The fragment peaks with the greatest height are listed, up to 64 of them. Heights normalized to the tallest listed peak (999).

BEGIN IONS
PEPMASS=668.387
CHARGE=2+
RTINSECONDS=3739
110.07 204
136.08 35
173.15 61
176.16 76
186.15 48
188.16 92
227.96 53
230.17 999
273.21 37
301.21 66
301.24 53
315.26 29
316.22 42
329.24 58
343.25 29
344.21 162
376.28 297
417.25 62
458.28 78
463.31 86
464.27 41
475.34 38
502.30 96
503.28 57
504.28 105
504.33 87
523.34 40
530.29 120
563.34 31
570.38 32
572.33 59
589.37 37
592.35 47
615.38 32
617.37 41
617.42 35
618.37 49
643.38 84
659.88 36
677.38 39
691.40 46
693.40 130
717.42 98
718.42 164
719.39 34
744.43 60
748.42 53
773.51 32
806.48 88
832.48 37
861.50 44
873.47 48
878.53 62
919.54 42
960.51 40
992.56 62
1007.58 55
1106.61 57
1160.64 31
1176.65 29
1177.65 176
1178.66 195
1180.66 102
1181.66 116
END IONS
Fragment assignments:
mz,ion
376.28,y1+ +K(tmt)
463.31,y2+ +S
592.35,y3+ +E
693.40,y4+ +T
806.48,y5+ +L
992.56,y6+ +W
344.21,b1+ +(tmt)-N
530.29,b2+ +W
643.38,b3+ +L
744.43,b4+ +T
873.47,b5+ +E
316.22,a1+
502.30,a2+
615.38,a3+
659.88,prec-NH3++
230.17,whole tag
Sequence: (tmt)-NWLTESK(tmt)
Estimated probability: 0.99
Chemical formula: C55[13C]8H100N12[15N]2O17
Explained intensity: 44%
Bonds covered: 6 of 6
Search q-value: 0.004
Neutral mass: 1334.759 Da

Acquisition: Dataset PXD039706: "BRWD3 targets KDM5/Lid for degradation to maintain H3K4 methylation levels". The sample under study is from Drosophila melanogaster. Sample conditions: material: embryos; time: 18-24 h after egg laying; extract: anti-HA immunoprecipitation; mixed conditions: BRWD3-HA IP and Oregon-R control IP, 3 replicates each. Digestion: trypsin. Mass spectrometer Orbitrap Fusion, fragmentation HCD.